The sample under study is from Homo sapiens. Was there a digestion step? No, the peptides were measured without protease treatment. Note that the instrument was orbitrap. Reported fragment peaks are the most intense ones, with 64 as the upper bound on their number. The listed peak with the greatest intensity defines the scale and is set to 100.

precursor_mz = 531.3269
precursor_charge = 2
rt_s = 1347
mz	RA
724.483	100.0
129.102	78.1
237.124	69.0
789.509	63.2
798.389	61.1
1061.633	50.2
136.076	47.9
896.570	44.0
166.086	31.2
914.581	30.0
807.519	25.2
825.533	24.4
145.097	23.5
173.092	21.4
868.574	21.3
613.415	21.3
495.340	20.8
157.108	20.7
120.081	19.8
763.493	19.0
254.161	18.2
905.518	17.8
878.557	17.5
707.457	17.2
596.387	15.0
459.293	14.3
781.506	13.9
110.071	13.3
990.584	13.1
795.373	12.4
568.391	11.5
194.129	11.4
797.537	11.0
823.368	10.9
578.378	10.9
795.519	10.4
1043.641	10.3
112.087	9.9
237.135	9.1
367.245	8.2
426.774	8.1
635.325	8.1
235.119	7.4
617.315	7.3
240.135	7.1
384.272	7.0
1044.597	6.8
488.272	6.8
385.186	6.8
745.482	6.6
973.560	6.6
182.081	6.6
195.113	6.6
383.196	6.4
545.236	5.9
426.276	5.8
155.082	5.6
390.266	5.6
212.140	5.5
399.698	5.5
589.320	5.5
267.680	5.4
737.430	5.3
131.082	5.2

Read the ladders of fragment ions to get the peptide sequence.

Converting the precursor at m/z 531.3269 (2+) to neutral mass gives 1060.639 Da.

The b ladder begins at 1.007 (a proton) and is read from the N-terminus:
b2 254.161: +253.154 = a gap that fits P + R (order open)
b3 367.245: +113.084 = L/I
b4 495.340: +128.095 = K
b5 596.387: +101.047 = T
b6 724.483: +128.096 = K
b7 825.533: +101.050 = T
b8 896.570: +71.037 = A
Taking water and the last b ion from MH+ leaves 147.07 = F

Together the steps give <gap 253.154>LKTKTAF, with each open stretch written as its mass. L stands for leucine or isoleucine, which have the same mass.

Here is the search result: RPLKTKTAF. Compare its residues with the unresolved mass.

- RP: calculated 253.154, observed 253.154
Total: 1060.639 Da calculated, 1060.639 Da from the precursor.

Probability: 99%
Fragment assignments:
- 112.087: R-17 immonium
- 120.081: F immonium
- 166.086: y1
- 237.124: y2
- 237.135: b2-17
- 254.161: b2
- 367.245: b3
- 459.293: internal-KTKT
- 495.340: b4
- 568.391: a5
- 578.378: b5-18
- 596.387: b5
- 707.457: b6-17
- 724.483: b6
- 797.537: a7
- 807.519: b7-18
- 825.533: b7
- 868.574: a8
- 878.557: b8-18
- 896.570: b8